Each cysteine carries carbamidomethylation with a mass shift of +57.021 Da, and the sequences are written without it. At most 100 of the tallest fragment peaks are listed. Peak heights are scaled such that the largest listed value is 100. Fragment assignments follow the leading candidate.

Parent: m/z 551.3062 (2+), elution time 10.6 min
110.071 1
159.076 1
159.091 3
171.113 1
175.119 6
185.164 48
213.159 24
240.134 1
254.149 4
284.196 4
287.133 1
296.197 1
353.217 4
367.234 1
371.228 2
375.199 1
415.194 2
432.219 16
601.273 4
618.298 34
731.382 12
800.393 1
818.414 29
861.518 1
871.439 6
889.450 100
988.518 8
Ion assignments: 159.076 [internal AS]; 159.091 [imm. W]; 171.113 [internal VA]; 175.119 [y1]; 185.164 [a2]; 213.159 [b2]; 284.196 [b3]; 287.133 [y2-NH3]; 353.217 [b4-H2O]; 371.228 [b4]; 375.199 [y3]; 415.194 [y4-NH3]; 432.219 [y4]; 601.273 [y5-NH3]; 618.298 [y5]; 731.382 [y6]; 818.414 [y7]; 871.439 [y8-H2O]; 889.450 [y8]; 988.518 [y9]
Candidate peptides:
1. LVASLWGAER (confidence 0.99)
Molecular formula: C50H80N14O14
Error: +0.0 ppm
Matched intensity: 97%
Neutral mass: 1100.598 Da
Order not shown by the fragments: A8-E9

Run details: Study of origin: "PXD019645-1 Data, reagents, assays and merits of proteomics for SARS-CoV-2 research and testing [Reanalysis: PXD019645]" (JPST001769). Protein digestion was performed with trypsin. Data acquired on Orbitrap Fusion Lumos.